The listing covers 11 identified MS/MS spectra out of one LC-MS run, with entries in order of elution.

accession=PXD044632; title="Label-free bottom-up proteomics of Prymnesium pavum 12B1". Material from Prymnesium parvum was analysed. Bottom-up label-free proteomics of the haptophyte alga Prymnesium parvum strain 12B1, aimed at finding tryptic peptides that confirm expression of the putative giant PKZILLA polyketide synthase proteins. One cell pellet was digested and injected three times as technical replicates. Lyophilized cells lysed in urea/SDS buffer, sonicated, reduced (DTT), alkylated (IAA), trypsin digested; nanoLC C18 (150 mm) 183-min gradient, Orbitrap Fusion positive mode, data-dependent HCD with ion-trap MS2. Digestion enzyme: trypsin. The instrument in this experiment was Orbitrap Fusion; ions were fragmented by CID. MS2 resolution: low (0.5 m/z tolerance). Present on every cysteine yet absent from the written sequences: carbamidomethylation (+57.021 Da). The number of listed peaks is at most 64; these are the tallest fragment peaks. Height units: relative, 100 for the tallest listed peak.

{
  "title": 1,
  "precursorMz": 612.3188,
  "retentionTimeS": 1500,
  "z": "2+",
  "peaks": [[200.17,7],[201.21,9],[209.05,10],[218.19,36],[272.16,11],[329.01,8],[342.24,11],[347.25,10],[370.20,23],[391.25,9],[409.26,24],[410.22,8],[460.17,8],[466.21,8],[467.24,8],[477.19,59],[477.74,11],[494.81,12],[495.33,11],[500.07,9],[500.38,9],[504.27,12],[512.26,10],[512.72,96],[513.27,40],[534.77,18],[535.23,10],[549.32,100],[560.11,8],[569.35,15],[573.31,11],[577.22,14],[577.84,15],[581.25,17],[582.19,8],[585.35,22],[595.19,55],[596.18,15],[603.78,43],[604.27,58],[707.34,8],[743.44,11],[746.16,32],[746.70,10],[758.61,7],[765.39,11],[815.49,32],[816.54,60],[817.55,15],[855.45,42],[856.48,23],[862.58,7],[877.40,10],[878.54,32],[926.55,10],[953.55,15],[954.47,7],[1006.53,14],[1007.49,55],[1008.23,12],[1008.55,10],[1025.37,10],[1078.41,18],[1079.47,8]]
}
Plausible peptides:
1. AEAHGNAILEAK (confidence 99%)
Modifications: none
Matched intensity: 35%
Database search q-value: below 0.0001
Taxon: Prymnesium parvum
Order not shown by the fragments: A1-E2, N6-A7, A11-K12
What each peak is: {"y2": 218.19, "y3": 347.25, "y4": 460.17, "y5": 573.31, "y7": 758.61, "y8": 815.49, "y9^2+": 477.19, "y10^2+": 512.72, "b2": 201.21, "b3": 272.16, "b4": 409.26, "b5": 466.21, "b9": 877.40, "b10": 1006.53, "y2-H2O": 200.17, "b4-H2O": 391.25, "p-H2O^2+": 603.78, "p-NH3^2+": 604.27, "b4 M+1": 410.22}

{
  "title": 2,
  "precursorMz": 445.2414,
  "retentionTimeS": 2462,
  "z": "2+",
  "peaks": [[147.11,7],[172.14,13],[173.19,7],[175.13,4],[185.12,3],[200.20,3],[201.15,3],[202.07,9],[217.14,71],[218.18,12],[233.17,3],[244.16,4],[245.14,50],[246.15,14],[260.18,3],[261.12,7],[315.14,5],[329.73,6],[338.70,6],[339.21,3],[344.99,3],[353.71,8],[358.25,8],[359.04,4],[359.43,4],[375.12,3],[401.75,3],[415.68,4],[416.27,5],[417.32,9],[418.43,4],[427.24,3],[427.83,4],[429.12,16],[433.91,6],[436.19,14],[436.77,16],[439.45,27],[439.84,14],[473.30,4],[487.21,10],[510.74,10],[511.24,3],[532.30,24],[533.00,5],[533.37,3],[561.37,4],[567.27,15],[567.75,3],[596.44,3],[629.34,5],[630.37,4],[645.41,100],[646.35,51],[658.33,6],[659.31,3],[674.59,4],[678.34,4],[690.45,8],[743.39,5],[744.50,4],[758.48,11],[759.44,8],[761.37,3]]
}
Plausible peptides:
1. MLIDQAAK (confidence 98%)
Modifications: none
Matched intensity: 55%
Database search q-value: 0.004
Taxon: Prymnesium parvum
Order not shown by the fragments: Q5-A6
What each peak is: {"y1": 147.11, "y2": 218.18, "y4": 417.32, "y5": 532.30, "y6": 645.41, "y7": 758.48, "b2": 245.14, "b3": 358.25, "b4": 473.30, "b7": 743.39, "y2-H2O": 200.20, "y2-NH3": 201.15, "a2": 217.14, "p-H2O^2+": 436.19, "y4 M+1": 418.43, "y6 M+1": 646.35}

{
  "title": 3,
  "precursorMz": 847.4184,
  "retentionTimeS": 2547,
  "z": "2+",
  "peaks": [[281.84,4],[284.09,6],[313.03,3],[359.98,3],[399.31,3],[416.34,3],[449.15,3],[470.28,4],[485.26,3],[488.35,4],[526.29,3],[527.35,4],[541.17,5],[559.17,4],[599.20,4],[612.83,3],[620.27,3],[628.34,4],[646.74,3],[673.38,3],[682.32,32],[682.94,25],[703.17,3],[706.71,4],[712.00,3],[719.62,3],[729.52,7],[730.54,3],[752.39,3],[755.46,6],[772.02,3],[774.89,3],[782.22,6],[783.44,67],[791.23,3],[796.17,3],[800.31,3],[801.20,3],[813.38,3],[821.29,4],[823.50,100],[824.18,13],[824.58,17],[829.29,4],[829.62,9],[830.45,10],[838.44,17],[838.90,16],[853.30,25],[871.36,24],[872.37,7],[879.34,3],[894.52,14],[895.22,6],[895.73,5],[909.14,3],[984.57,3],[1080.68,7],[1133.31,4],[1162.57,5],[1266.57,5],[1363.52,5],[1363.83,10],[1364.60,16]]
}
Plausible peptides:
1. SAATPADDAAPPAAATAPK (confidence 90%)
Modifications: none
Matched intensity: 47%
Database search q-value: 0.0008
Taxon: Prymnesium parvum
Order not shown by the fragments: S1-T4, A6-D7, P11-A15, T16-K19
What each peak is: {"y4": 416.34, "y9": 823.50, "y10": 894.52, "y12": 1080.68, "y14": 1266.57, "y15": 1363.83, "y15^2+": 682.32, "b8": 729.52, "b9": 800.31, "b10": 871.36, "y4-NH3": 399.31, "y5-NH3": 470.28, "b4-H2O": 313.03, "b9-H2O": 782.22, "b10-H2O": 853.30, "p-H2O^2+": 838.44, "b8 M+1": 730.54, "b10 M+1": 872.37}

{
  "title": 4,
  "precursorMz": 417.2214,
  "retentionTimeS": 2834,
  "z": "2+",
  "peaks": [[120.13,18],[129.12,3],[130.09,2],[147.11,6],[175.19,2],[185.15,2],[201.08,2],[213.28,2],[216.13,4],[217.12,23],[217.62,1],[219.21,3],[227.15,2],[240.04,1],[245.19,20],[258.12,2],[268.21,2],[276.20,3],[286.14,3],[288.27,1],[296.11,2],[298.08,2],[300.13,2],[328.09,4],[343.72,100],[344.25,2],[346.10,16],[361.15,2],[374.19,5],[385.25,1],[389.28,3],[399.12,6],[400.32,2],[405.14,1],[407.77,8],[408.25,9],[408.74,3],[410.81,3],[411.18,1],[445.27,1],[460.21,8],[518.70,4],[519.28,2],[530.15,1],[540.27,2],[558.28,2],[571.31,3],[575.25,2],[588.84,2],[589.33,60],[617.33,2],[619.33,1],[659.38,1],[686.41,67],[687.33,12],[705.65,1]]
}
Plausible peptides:
1. FPEALEK (confidence 99%)
Modifications: none
Matched intensity: 74%
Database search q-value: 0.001
Taxon: Prymnesium parvum
Order not shown by the fragments: none
What each peak is: {"y1": 147.11, "y2": 276.20, "y3": 389.28, "y4": 460.21, "y5": 589.33, "y6": 686.41, "y6^2+": 343.72, "b2": 245.19, "b3": 374.19, "b5": 558.28, "y1-H2O": 129.12, "y2-H2O": 258.12, "y5-H2O": 571.31, "a2": 217.12, "a3": 346.10, "p-H2O^2+": 408.25}

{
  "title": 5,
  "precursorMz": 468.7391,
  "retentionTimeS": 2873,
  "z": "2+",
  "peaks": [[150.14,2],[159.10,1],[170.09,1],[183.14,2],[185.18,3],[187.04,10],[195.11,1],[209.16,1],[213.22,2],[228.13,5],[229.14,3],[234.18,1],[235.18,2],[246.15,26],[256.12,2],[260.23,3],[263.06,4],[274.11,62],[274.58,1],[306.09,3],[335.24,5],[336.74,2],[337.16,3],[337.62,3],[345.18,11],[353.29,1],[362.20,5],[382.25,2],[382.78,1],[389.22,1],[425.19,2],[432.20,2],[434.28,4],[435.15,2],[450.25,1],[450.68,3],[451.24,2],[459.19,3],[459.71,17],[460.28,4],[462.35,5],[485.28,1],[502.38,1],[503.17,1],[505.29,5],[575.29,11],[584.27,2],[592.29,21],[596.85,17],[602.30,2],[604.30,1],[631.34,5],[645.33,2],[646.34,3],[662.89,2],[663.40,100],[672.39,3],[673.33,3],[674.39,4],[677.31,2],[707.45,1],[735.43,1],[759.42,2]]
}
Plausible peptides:
1. SWASAVTSK (confidence 99%)
Modifications: none
Matched intensity: 66%
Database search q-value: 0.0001
Taxon: Prymnesium parvum
Order not shown by the fragments: S1-W2, T7-K9
What each peak is: {"y3": 335.24, "y4": 434.28, "y5": 505.29, "y6": 592.29, "y7": 663.40, "b2": 274.11, "b3": 345.18, "b4": 432.20, "y6-NH3": 575.29, "y7-H2O": 645.33, "y7-NH3": 646.34, "a2": 246.15, "p-H2O^2+": 459.71}

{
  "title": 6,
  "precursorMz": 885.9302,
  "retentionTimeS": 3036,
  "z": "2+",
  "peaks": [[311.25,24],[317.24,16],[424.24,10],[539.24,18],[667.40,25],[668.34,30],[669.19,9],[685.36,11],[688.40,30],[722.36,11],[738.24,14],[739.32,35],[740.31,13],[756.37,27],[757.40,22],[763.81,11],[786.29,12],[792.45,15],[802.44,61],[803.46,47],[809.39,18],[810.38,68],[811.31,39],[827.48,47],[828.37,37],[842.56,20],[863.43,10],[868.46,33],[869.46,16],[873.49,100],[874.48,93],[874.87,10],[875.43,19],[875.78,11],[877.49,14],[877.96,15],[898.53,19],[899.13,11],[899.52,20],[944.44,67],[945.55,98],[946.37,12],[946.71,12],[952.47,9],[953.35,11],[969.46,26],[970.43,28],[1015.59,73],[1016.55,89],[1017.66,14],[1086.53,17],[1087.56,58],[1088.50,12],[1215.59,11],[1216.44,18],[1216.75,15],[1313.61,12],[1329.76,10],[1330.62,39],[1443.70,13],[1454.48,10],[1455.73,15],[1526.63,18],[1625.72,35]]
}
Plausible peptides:
1. EAQLNEAAAANNDAAAVK (confidence 99%)
Modifications: none
Matched intensity: 47%
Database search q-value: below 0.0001
Taxon: Prymnesium parvum
Order not shown by the fragments: E1-Q3, N12-A15, A16-K18
What each peak is: {"y3": 317.24, "y7": 688.40, "y8": 802.44, "y9": 873.49, "y10": 944.44, "y11": 1015.59, "y12": 1086.53, "y13": 1215.59, "y14": 1329.76, "y15^2+": 722.36, "b6": 685.36, "b7": 756.37, "b8": 827.48, "b9": 898.53, "b10": 969.46, "b3-H2O": 311.25, "b4-H2O": 424.24, "b5-NH3": 539.24, "b6-H2O": 667.40, "b6-NH3": 668.34, "b7-NH3": 739.32, "b8-H2O": 809.39, "b8-NH3": 810.38, "b10-NH3": 952.47, "b6-NH3 M+1": 669.19, "b7-NH3 M+1": 740.31, "b8-NH3 M+1": 811.31}

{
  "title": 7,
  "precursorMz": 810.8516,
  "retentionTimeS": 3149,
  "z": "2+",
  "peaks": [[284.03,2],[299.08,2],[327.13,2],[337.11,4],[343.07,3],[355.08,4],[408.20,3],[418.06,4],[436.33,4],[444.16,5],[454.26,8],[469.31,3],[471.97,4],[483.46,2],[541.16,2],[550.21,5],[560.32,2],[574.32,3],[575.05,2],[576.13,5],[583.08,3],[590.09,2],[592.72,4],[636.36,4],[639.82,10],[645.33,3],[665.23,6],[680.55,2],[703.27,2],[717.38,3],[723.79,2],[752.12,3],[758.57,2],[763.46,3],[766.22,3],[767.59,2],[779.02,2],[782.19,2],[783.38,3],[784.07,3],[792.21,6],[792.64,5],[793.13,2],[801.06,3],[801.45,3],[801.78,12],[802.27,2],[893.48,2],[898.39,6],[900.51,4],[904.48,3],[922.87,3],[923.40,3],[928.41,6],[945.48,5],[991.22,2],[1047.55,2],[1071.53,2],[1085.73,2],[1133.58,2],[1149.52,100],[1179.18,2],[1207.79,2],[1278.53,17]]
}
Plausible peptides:
1. VGSVEPEEEDDM[+15.9949]LR (confidence 90%)
Modifications: oxidation on M12
Matched intensity: 54%
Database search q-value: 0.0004
Taxon: Prymnesium parvum
Order not shown by the fragments: V1-V4, P6-E7, D11-R14
What each peak is: {"y4": 550.21, "y5": 665.23, "y7": 923.40, "y9": 1149.52, "y10": 1278.53, "y10^2+": 639.82, "b4": 343.07, "b10": 1071.53, "b5-H2O": 454.26, "a5": 444.16, "a6": 541.16, "a9": 928.41, "p-H2O^2+": 801.78}

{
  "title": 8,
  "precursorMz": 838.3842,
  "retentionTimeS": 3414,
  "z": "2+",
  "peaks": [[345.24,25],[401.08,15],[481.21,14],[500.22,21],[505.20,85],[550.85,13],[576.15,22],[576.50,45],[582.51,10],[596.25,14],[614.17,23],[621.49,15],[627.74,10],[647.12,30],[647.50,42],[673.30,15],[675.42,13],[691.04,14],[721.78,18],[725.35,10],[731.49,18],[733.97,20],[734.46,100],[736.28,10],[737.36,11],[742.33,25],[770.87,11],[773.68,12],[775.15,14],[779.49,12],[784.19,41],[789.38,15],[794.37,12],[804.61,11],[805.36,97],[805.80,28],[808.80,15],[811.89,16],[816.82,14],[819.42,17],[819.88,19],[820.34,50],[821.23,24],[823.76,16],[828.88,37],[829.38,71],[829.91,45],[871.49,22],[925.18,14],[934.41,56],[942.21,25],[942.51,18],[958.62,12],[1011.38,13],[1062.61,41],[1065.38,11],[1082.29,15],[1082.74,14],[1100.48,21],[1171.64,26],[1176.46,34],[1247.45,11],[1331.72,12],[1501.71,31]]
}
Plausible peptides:
1. VDVDANQEASAACGIR (confidence 99%)
Modifications: only the fixed ones
Matched intensity: 55%
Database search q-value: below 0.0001
Taxon: Prymnesium parvum
Order not shown by the fragments: V1-D2, V3-D4, G14-I15
What each peak is: {"y3": 345.24, "y4": 505.20, "y5": 576.50, "y6": 647.50, "y7": 734.46, "y8": 805.36, "y9": 934.41, "y10": 1062.61, "y11": 1176.46, "y12": 1247.45, "y14^2+": 731.49, "b5": 500.22, "b6": 614.17, "b7": 742.33, "b8": 871.49, "b9": 942.51, "b11": 1100.48, "b12": 1171.64, "b13": 1331.72, "b15": 1501.71, "b6-H2O": 596.25, "b7-NH3": 725.35, "b10-H2O": 1011.38, "a4": 401.08, "p-H2O^2+": 829.38}

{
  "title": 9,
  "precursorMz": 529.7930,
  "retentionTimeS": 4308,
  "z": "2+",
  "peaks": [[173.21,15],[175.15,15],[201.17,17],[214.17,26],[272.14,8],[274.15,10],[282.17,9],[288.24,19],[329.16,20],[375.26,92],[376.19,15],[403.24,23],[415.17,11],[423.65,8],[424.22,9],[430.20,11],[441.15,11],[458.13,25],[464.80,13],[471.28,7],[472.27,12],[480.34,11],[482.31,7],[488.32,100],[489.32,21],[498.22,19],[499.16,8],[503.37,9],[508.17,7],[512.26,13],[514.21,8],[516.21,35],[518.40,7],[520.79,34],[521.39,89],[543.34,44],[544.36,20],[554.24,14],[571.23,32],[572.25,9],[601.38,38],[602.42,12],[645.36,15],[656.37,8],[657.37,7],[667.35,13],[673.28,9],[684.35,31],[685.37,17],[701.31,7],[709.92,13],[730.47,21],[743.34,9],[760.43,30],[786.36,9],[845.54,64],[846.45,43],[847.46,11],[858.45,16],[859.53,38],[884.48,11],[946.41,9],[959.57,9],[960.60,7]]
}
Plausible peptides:
1. VNDEILSIR (confidence 99%)
Modifications: none
Matched intensity: 55%
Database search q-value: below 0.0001
Taxon: Prymnesium parvum
Order not shown by the fragments: none
What each peak is: {"y1": 175.15, "y2": 288.24, "y3": 375.26, "y4": 488.32, "y5": 601.38, "y6": 730.47, "y7": 845.54, "y8": 959.57, "y8^2+": 480.34, "b2": 214.17, "b3": 329.16, "b4": 458.13, "b5": 571.23, "b6": 684.35, "b8": 884.48, "b4-NH3": 441.15, "b5-NH3": 554.24, "b6-NH3": 667.35, "a4": 430.20, "a6": 656.37, "p-H2O^2+": 520.79, "y3 M+1": 376.19, "y4 M+1": 489.32, "b5 M+1": 572.25, "y5 M+1": 602.42, "b6 M+1": 685.37, "y7 M+1": 846.45}

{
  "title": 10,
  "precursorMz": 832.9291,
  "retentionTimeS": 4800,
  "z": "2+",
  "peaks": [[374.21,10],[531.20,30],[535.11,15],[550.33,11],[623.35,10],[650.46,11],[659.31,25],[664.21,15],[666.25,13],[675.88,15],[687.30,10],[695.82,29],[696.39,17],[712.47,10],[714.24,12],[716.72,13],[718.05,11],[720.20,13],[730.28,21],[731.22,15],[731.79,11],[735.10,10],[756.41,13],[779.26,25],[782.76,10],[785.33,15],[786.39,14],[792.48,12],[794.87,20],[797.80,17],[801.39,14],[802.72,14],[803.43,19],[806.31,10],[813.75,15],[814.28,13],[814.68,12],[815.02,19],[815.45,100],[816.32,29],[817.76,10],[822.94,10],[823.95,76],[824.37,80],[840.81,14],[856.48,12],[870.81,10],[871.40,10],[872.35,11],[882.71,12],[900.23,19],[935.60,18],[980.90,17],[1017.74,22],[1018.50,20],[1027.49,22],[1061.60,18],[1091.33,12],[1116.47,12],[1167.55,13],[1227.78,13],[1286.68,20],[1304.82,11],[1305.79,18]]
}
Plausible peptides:
1. IIGGGSYSTVAQAVDAR (confidence 90%)
Modifications: none
Matched intensity: 18%
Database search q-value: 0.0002
Taxon: Prymnesium parvum
Order not shown by the fragments: I1-V10, A13-V14, D15-R17
What each peak is: {"y5": 531.20, "y6": 659.31, "y7": 730.28, "b10": 935.60, "b14": 1304.82, "b12-H2O": 1116.47, "b14-H2O": 1286.68, "p-H2O^2+": 824.37}

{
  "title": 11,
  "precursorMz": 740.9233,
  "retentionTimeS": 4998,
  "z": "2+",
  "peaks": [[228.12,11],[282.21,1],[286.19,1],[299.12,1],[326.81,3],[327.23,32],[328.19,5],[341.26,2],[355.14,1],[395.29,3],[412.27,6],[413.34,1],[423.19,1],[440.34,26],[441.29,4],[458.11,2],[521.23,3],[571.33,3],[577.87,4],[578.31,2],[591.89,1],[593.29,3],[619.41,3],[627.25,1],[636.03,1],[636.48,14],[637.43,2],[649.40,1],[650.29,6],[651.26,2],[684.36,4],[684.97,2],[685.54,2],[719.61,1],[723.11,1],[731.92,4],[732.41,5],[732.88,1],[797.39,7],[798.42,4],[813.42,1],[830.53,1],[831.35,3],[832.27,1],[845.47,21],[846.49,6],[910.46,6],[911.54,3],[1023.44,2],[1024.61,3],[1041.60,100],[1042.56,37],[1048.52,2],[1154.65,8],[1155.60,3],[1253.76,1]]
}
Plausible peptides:
1. INVLPVPAQSLSSR (confidence 90%)
Modifications: none
Matched intensity: 77%
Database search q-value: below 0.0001
Taxon: Prymnesium parvum
Order not shown by the fragments: P5-V6, P7-R14
What each peak is: {"y8": 845.47, "y10": 1041.60, "y10^2+": 521.23, "y11": 1154.65, "y11^2+": 577.87, "y13^2+": 684.36, "b2": 228.12, "b3": 327.23, "b4": 440.34, "b6": 636.48, "y10-NH3": 1024.61, "b6-NH3": 619.41, "a4": 412.27, "p-H2O^2+": 731.92, "b4 M+1": 441.29, "b6 M+1": 637.43, "y8 M+1": 846.49, "y10 M+1": 1042.56, "y11 M+1": 1155.60}